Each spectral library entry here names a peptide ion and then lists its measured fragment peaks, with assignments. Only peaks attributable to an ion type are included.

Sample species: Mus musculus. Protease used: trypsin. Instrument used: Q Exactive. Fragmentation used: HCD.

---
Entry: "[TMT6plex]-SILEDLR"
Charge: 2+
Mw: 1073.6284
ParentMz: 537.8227
m_z: [102.06, 112.09, 157.11, 158.09, 175.12, 201.12, 229.12, 230.17, 270.19, 271.18, 288.20, 317.20, 358.16, 402.29, 403.23, 412.28, 430.29, 515.38, 543.37, 644.42, 672.41, 769.43, 787.44]
relInt: [2, 4, 2, 11, 42, 3, 2, 19, 2, 12, 100, 16, 1, 6, 2, 2, 18, 2, 11, 3, 14, 1, 24]
assignment: ["imm. E", "imm. R-NH3", "y1-H2O", "y1-NH3", "y1", "internal DL-CO", "internal DL", "cleaved tag", "y2-H2O", "y2-NH3", "y2", "b1", "internal LED", "a2", "y3", "b2-H2O", "b2", "a3", "b3", "a4", "b4", "b5-H2O", "b5"]
Confidence in the match: high, 85%
Also possible: [TMT6plex]-SLLEDIR | very low, 5%; [TMT6plex]-SIIEDLR | very low, 5%

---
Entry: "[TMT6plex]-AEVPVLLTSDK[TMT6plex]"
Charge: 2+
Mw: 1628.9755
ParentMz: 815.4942
m_z: [169.13, 197.13, 230.17, 273.21, 301.21, 310.21, 359.25, 376.28, 402.26, 423.30, 430.25, 491.30, 501.32, 529.32, 578.33, 626.37, 679.38, 697.45, 725.44, 792.47, 838.52, 905.55, 951.61, 1004.62, 1083.66, 1084.67, 1101.67, 1200.74, 1254.71]
relInt: [4, 9, 64, 12, 23, 6, 1, 54, 20, 2, 100, 5, 21, 34, 8, 5, 12, 3, 9, 8, 7, 6, 3, 1, 1, 2, 18, 2, 2]
assignment: ["internal VP-CO", "internal VP", "cleaved tag", "a1", "b1", "internal PVL", "y1-NH3", "y1", "a2", "internal PVLL", "b2", "y2", "a3", "b3", "y3", "b4", "y4", "a5", "b5", "y5", "b6", "y6", "b7", "y7", "y8-H2O", "y8-H2O 13C", "y8", "y9", "b10"]
Confidence in the match: very high, 99%

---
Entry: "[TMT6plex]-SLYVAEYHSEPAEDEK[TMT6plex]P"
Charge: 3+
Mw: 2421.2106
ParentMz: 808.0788
m_z: [102.06, 110.07, 136.08, 141.10, 169.10, 201.09, 207.09, 225.10, 230.17, 273.13, 289.21, 298.14, 301.13, 317.20, 336.13, 354.14, 370.15, 388.16, 402.29, 413.17, 430.29, 473.33, 487.31, 565.36, 584.36, 593.35, 596.81, 602.37, 631.32, 640.33, 664.42, 692.42, 695.85, 717.40, 731.38, 763.46, 846.44, 864.50, 892.50, 899.47, 917.48, 1014.53, 1027.57, 1055.56, 1230.61]
relInt: [5, 100, 34, 4, 4, 7, 7, 11, 62, 6, 4, 3, 15, 12, 3, 2, 5, 4, 4, 4, 19, 19, 15, 5, 4, 38, 7, 17, 13, 7, 5, 39, 4, 8, 3, 32, 5, 7, 78, 17, 9, 24, 9, 26, 4]
assignment: ["imm. E", "imm. H", "imm. Y", "internal PA-CO", "internal PA", "internal AE", "internal HS-H2O", "internal HS", "cleaved tag", "internal YH-CO", "a1", "internal EPA", "internal YH", "b1", "internal HSE-H2O", "internal HSE", "internal YHS-H2O", "internal YHS", "a2", "internal PAED", "b2", "y2", "internal EK[TMT6plex]", "a3", "y3-H2O", "b3", "b8++", "y3", "b9-H2O++", "b9++", "a4", "b4", "b10-H2O++", "y4", "internal EDEK[TMT6plex]", "b5", "y5", "a6", "b6", "y6-H2O", "y6", "y7", "a7", "b7", "y9"]
Confidence in the match: very high, 99%

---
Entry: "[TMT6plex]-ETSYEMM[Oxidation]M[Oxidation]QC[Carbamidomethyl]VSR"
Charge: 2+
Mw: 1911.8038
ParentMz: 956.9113
m_z: [101.07, 112.09, 133.04, 136.08, 158.09, 175.12, 230.17, 245.13, 262.15, 331.22, 359.21, 432.27, 460.26, 519.30, 521.25, 529.28, 547.29, 649.31, 682.36, 710.36, 732.35, 811.40, 839.40, 924.92, 970.44, 1053.48, 1054.48]
relInt: [6, 6, 6, 7, 16, 39, 100, 12, 6, 50, 83, 15, 28, 8, 7, 7, 24, 14, 16, 22, 6, 9, 81, 27, 35, 8, 8]
assignment: ["imm. Q", "imm. R-NH3", "imm. C(cam)", "imm. Y", "y1-NH3", "y1", "cleaved tag", "y2-NH3", "y2", "a1", "b1", "a2", "b2", "a3", "y4", "b3-H2O", "b3", "y5", "a4", "b4", "y6-CH4SO", "a5", "b5", "parent-CH4SO++", "b6", "b7-CH4SO", "b7-CH4SO 13C"]
Confidence in the match: high, 90%

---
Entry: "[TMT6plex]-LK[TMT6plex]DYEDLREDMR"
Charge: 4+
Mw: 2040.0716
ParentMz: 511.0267
m_z: [102.06, 104.05, 112.09, 136.08, 157.11, 158.09, 175.12, 230.17, 270.19, 289.13, 306.16, 315.26, 343.25, 350.76, 399.23, 401.18, 408.27, 410.21, 489.81, 514.26, 550.23, 554.33, 579.31, 579.65, 611.84, 689.30]
relInt: [3, 3, 5, 4, 2, 9, 24, 23, 4, 7, 100, 3, 5, 4, 4, 2, 34, 25, 4, 49, 5, 8, 3, 5, 31, 2]
assignment: ["imm. E", "imm. M", "imm. R-NH3", "imm. Y", "y1-H2O", "y1-NH3", "y1", "cleaved tag", "internal LR", "y2-NH3", "y2", "a1", "b1", "b2++", "internal LRE", "internal RED", "b3++", "y6++", "b4++", "internal EDLR", "y4", "b5++", "b10+++", "b10+++ 13C", "b6++", "y5-NH3"]
Confidence in the match: very high, 99%